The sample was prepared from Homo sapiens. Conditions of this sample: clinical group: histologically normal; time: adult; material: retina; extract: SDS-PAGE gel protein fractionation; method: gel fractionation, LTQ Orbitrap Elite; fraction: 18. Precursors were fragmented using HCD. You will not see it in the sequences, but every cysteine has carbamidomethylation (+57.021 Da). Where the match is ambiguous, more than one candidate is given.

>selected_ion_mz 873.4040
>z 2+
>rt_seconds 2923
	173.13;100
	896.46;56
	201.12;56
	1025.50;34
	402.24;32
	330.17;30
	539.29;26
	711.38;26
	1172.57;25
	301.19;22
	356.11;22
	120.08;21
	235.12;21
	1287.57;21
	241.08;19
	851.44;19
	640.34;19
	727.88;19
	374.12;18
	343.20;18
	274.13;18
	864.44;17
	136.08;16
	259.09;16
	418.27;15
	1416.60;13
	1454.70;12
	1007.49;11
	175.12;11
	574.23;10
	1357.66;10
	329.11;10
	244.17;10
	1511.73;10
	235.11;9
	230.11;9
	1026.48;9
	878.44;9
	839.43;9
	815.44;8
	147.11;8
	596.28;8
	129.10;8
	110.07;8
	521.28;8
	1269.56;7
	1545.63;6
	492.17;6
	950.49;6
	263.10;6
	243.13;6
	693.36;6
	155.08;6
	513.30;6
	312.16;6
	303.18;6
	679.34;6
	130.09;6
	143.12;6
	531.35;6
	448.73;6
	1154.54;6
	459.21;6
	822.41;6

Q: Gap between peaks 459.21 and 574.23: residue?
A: The gap is 115.02, which matches aspartate (D), residue mass 115.03.

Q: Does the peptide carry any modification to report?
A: None.

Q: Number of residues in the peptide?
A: 16 residues.

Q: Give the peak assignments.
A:
147.11: y1+ +K
244.17: y2+ +P
301.19: y3+ +G
402.24: y4+ +T
539.29: y5+ +H
640.34: y6+ +T
711.38: y7+ +A
896.46: y9+ +GQ
448.73: y9++
1025.50: y10+ +E
1172.57: y11+ +F
201.12: b2+ +SL
330.17: b3+ +E
459.21: b4+ +E
574.23: b5+ +D
129.10: y1-H2O+
130.09: y1-NH3+
521.28: y5-H2O+
693.36: y7-H2O+
822.41: y8-NH3+
1007.49: y10-H2O+
312.16: b3-H2O+
173.13: a2+
155.08: internal GP
235.11: internal DF-CO
241.08: internal EE-H2O
243.13: internal LE
259.09: internal EE
263.10: internal DF
356.11: internal EED-H2O
374.12: internal EED
110.07: H immonium
120.08: F immonium

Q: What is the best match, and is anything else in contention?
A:
#1 SLEEDFEGQATHTGPK	high